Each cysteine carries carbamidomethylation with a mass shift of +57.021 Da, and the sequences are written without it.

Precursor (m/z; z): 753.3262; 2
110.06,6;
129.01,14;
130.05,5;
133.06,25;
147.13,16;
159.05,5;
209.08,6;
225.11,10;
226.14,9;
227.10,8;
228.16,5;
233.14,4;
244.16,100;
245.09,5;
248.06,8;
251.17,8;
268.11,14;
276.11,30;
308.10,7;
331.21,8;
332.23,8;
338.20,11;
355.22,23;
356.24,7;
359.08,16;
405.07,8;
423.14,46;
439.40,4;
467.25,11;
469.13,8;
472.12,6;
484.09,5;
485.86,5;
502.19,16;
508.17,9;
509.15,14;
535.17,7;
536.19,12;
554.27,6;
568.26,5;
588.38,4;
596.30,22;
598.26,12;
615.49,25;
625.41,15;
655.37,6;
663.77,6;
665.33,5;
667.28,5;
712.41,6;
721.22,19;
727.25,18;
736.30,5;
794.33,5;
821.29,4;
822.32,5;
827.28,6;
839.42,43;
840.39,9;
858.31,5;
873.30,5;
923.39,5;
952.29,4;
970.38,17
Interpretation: DCM[+15.9949]LMSHLEEPK
How sure: 0.99
Mass error: +1.2 ppm | Bond coverage: 8 of 11 | Observed mass: 1504.638 Da | Order not shown by the fragments: D1-C2, S6-H7
Explained peaks:
110.06: H immonium
129.01: y1-H2O
147.13: y1
244.16: y2
248.06: a2
276.11: b2
355.22: y3-H2O
405.07: b3-H2O
423.14: b3
485.86: y8²⁺
502.19: y4
508.17: a4
536.19: b4
598.26: y5-NH3
615.49: y5
667.28: b5
736.30: b6-H2O
822.32: y7-NH3
839.42: y7
840.39: y7 iso1
873.30: b7-H2O
970.38: y8

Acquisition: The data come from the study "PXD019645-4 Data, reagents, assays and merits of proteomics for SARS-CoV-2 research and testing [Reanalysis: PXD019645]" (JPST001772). Digestion protease: trypsin. Instrument: Orbitrap Fusion Lumos. Low-resolution MS/MS; allow 0.5 m/z on fragment masses.